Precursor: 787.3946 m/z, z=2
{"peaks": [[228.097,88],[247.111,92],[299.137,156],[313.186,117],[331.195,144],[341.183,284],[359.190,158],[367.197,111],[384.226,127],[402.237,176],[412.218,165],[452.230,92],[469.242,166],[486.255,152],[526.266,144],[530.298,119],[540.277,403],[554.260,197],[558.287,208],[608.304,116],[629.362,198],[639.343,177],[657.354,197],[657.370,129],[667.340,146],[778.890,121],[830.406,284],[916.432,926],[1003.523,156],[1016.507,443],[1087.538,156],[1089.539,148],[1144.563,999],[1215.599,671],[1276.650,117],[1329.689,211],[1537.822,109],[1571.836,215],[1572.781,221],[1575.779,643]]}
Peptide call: SGTIAGAVSYLYTDR
Est. probability: 99%
Elemental formula: C69H108N18O24 | Mass error: -2.4 ppm | Intensity explained: 57% | Backbone bonds with an ion: 8 of 14 | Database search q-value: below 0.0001 | Source protein: N-acetyl-glucosamine/N-acetyl-chitin oligosaccharide outer membrane transporter nagA (nagA, A0A0H3C6W8) | Residues: 175-189 | Measured neutral mass: 1572.775 Da
Identified fragments:
m/z 554.260: y4
m/z 667.340: y5
m/z 830.406: y6
m/z 1016.507: y8
m/z 1087.538: y9
m/z 1144.563: y10
m/z 1215.599: y11
m/z 608.304: y11^2
m/z 359.190: b4
m/z 558.287: b7
m/z 657.354: b8
m/z 228.097: b3-H2O
m/z 341.183: b4-H2O
m/z 412.218: b5-H2O
m/z 469.242: b6-H2O
m/z 540.277: b7-H2O
m/z 639.343: b8-H2O
m/z 331.195: a4
m/z 629.362: a8
m/z 778.890: parent-NH3^2
m/z 313.186: internal IAGA

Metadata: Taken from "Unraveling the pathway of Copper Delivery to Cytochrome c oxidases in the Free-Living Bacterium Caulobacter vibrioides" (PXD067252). Origin (species): Caulobacter vibrioides NA1000. Sample details: strain: NA1000; material: whole cells. Peptides were generated by digestion with trypsin. Spectra were acquired on timsTOF Pro.